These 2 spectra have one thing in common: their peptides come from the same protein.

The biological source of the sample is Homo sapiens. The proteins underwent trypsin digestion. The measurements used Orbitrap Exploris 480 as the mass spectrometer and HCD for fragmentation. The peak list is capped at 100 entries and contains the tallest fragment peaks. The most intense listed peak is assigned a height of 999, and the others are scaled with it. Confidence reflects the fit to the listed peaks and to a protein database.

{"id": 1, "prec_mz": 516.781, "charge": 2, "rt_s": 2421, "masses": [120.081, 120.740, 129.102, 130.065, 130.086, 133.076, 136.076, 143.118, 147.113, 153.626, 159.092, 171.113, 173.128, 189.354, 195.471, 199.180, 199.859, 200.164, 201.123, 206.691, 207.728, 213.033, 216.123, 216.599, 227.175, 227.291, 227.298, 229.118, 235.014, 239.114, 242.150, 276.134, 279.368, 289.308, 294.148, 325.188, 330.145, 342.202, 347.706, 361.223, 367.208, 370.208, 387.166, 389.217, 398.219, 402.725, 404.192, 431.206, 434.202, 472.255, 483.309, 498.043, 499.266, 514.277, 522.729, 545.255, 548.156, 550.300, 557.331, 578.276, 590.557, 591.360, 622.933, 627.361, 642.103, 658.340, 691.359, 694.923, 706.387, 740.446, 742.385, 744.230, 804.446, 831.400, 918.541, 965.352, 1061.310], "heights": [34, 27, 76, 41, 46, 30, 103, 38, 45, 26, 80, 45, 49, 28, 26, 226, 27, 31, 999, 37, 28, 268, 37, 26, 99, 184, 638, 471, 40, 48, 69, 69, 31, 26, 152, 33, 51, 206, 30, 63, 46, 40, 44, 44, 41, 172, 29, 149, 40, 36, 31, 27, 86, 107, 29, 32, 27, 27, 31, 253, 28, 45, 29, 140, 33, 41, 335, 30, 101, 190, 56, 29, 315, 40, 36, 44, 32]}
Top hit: DILLFHM[+15.9949]K (0.99)
Assignments: 147.113 is y1 +K | 294.148 is y2 +M[+15.9949] | 431.206 is y3 +H | 578.276 is y4 +F | 691.359 is y5 +L | 804.446 is y6 +L | 402.725 is y6++ | 229.118 is b2 +DI | 342.202 is b3 +L | 370.208 is b6++ +LFH | 129.102 is y1-H2O | 130.086 is y1-NH3 | 367.208 is y3-CH4SO | 514.277 is y4-CH4SO | 627.361 is y5-CH4SO | 740.446 is y6-CH4SO | 201.123 is a2 | 199.180 is int. IL-CO | 227.175 is int. IL | 398.219 is int. LFH | 545.255 is int. LFHM[+15.9949] | 120.081 is immonium F

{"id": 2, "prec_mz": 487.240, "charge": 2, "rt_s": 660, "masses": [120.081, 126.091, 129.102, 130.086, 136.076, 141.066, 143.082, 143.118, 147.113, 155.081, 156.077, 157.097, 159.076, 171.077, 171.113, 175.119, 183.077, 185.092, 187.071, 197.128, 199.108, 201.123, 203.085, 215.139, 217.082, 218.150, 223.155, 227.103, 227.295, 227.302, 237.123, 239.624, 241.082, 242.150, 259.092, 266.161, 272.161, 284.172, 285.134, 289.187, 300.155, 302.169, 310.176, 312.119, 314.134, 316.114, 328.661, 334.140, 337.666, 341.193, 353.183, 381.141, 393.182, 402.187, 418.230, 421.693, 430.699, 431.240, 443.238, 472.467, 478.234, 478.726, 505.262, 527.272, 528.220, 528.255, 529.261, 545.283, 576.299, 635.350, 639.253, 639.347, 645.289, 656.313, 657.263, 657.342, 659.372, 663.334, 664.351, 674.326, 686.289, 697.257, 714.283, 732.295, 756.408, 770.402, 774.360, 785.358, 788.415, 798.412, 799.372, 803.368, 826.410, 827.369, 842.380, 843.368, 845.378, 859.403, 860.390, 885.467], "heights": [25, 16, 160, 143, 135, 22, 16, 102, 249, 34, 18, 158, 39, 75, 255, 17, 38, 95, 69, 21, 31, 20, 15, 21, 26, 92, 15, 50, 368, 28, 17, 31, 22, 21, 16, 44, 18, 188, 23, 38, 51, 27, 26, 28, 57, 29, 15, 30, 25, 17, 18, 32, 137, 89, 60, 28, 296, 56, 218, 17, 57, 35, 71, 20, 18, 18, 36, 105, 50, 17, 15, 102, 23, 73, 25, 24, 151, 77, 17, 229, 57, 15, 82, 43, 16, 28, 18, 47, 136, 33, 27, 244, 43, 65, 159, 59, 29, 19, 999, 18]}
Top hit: LGEQ[+0.9840]NFHK (0.99)
Assignments: 147.113 is y1 +K | 284.172 is y2 +H | 431.240 is y3 +F | 545.283 is y4 +N | 674.326 is y5 +Q[+0.9840] | 337.666 is y5++ | 803.368 is y6 +E | 402.187 is y6++ | 860.390 is y7 +G | 430.699 is y7++ | 171.113 is b2 +LG | 300.155 is b3 +E | 827.369 is b7 | 129.102 is y1-H2O | 130.086 is y1-NH3 | 266.161 is y2-H2O | 527.272 is y4-H2O | 528.255 is y4-NH3 | 785.358 is y6-H2O | 393.182 is y6-H2O++ | 842.380 is y7-H2O | 843.368 is y7-NH3 | 421.693 is y7-H2O++ | 143.118 is a2 | 272.161 is a3 | 799.372 is a7 | 478.234 is parent-H2O++ | 478.726 is parent-NH3++ | 159.076 is int. GE-CO | 187.071 is int. GE | 241.082 is int. EQ[+0.9840]-H2O | 259.092 is int. EQ[+0.9840] | 285.134 is int. FH | 316.114 is int. GEQ[+0.9840] | 528.220 is int. Q[+0.9840]NFH | 120.081 is immonium F

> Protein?
Collagen alpha-2(VI) chain (COL6A2, P12110).

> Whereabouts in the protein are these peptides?
DILLFHMK (64-71), LGEQNFHK (844-851).

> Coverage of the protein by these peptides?
Together they cover 16 out of 1019 residues (2%).